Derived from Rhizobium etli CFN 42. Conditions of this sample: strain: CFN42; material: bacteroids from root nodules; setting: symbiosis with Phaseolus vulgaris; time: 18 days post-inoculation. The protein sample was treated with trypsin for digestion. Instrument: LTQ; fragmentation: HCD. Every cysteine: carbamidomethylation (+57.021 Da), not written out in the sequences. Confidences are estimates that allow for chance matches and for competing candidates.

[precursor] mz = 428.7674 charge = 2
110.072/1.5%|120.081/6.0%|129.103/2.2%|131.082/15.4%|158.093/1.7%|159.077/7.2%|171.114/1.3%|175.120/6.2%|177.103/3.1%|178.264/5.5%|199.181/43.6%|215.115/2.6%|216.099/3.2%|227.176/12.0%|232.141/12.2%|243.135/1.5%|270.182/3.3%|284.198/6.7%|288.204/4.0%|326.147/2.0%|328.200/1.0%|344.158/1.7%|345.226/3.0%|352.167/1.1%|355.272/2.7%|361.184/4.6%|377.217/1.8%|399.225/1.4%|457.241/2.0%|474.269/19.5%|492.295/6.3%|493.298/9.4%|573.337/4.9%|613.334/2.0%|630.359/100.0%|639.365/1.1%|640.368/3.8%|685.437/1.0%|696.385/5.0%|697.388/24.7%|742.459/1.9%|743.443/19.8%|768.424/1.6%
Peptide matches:
* LLGVLEGR - 0.99
Mods: none; Chemical formula: C38H69N11O11; Theoretical neutral mass: 855.5178 Da; Error: +2.9 ppm; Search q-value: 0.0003; Protein: Glutathione S-transferase protein (gstch3, Q2KC00); Location: 161-168; Neutral mass: 855.520 Da; Stretches of unproven order: none
Peak identities: y1-17 at 158.093, internal LG at 171.114, y1 at 175.120, a2 at 199.181, y2-17 at 215.115, b2 at 227.176, y2 at 232.141, internal LE at 243.135, internal LGV at 270.182, b3 at 284.198, y3-17 at 344.158, y3 at 361.184, internal GVLE at 399.225, y4-17 at 457.241, y4 at 474.269, y5 at 573.337, y6-17 at 613.334, y6 at 630.359, y7 at 743.443